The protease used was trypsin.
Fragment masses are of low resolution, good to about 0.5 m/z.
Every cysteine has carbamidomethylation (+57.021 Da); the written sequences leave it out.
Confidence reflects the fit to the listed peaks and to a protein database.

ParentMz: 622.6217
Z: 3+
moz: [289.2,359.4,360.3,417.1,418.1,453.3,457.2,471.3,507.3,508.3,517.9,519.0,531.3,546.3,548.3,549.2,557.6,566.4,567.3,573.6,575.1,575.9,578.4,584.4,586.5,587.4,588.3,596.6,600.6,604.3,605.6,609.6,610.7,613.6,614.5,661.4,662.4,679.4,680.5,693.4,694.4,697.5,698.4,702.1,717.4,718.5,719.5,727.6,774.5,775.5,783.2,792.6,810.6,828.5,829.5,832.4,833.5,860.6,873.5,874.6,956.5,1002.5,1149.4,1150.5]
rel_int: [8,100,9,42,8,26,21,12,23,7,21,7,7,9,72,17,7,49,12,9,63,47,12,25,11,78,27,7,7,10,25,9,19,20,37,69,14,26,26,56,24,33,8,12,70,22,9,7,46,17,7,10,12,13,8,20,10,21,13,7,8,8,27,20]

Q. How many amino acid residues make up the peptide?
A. A total of 15 residues.

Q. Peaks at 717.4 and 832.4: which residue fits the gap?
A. The peaks are 115.0 apart, matching aspartate (D) with residue mass 115.0.

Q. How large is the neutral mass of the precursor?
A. With 1.00728 as the proton mass, (m/z − 1.00728) × 3 = 1864.843 Da.

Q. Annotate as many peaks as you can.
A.
y4 507.3
y6 +PI 717.4
y6++ 359.4
y7 +D 832.4
y7++ 417.1
y10++ +PDE 587.4
b4 546.3
b5 +F 693.4
b7++ +PD 453.3
b8++ +E 517.9
b9 +D 1149.4
b9++ 575.1
b11++ +PI 680.5
b14++ +TCV 860.6
b9-H2O++ 566.4
y4 iso1 508.3
b5 iso1 694.4
y6 iso1 718.5
y7 iso1 833.5
b9 iso1 1150.5

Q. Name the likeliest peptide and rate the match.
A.
- FHNFFPDEDPITCVK: 99%